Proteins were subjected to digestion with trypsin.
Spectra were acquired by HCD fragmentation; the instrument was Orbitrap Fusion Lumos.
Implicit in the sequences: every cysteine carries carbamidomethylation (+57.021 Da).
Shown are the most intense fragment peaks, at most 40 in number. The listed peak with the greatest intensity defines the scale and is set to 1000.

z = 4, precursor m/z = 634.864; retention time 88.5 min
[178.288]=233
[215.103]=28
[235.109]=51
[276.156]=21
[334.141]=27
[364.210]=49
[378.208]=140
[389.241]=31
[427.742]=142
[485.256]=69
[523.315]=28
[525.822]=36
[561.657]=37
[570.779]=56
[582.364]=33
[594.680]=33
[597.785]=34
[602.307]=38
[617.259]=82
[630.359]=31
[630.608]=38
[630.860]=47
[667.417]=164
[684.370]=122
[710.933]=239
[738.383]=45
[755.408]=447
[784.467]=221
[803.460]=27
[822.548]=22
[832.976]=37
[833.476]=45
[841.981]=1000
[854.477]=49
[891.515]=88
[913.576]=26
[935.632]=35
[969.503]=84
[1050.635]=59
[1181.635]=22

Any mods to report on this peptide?
No, none to report.

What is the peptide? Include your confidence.
GALKAENAVDFSGLIHQAIVILEK
Assignment confidence: confident, 99%
Competing matches: none found

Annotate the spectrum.
internal-VD	215.103
internal-FS	235.109
y2	276.156
b8²⁺	378.208
y3	389.241
b9²⁺	427.742
b10²⁺	485.256
y14³⁺	523.315
y9²⁺	525.822
y15³⁺	561.657
y10²⁺	582.364
y16³⁺	594.680
b12²⁺	602.307
prec-H2O⁴⁺	630.359
prec-NH3⁴⁺	630.608
prec-NH3⁴⁺ 13C	630.860
y12²⁺	667.417
b7	684.370
y13²⁺	710.933
b8-NH3	738.383
b8	755.408
y14²⁺	784.467
y22³⁺	803.460
y15-H2O²⁺	832.976
y15-NH3²⁺	833.476
y15²⁺	841.981
b9	854.477
y16²⁺	891.515
y8	913.576
b10	969.503
y9	1050.635

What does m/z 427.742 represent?
m/z 427.742: b9²⁺, the first 9 residues (GALKAENAV), charge 2+.